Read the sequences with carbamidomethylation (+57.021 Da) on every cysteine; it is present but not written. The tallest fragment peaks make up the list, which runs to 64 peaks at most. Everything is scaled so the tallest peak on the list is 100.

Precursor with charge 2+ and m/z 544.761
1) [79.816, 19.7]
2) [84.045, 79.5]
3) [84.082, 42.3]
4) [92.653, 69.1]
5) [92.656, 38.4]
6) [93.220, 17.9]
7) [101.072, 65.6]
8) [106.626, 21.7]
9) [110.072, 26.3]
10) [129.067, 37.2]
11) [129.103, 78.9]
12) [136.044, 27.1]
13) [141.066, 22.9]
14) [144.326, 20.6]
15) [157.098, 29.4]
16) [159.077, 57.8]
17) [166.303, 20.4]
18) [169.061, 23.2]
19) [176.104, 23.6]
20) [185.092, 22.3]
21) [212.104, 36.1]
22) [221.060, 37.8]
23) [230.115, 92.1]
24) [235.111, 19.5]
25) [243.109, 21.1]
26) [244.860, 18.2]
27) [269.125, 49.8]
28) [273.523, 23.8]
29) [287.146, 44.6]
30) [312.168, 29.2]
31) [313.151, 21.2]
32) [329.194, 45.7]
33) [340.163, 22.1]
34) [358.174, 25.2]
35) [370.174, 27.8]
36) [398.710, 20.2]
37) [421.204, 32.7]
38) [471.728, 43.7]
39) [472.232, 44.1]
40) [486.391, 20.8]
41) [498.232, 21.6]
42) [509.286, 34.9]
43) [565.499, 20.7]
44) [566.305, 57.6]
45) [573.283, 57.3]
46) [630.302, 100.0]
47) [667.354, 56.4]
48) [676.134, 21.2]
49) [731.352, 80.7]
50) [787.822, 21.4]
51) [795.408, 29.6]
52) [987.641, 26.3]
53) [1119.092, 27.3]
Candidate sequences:
* GATGATGPM[Oxidation]GPR | 99%
Formula: C43H73N15O16S; Explained intensity: 47%; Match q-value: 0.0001; Protein's organism: Sparus aurata; Neutral mass: 1087.507 Da
What each peak is: 630.302 [y6], 230.115 [b3], 731.352 [y7], 101.072 [a2], 566.305 [y6-CH4SO], 573.283 [y5], 667.354 [y7-CH4SO], 269.125 [b4-H2O], 329.194 [y3], 472.232 [y10-H2O(2+) isotope], 471.728 [y10-H2O(2+)], 129.067 [b2], 212.104 [b3-H2O], 509.286 [y5-CH4SO], 421.204 [y9-H2O(2+)], 312.168 [y3-NH3], 358.174 [b5], 340.163 [b5-H2O], 498.232 [b7-H2O]

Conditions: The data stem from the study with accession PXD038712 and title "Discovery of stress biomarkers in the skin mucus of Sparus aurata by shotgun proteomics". Derived from Sparus aurata. The sample: material: skin mucus; treatment: hypoxia. The sample was digested using trypsin. MS used: Q Exactive.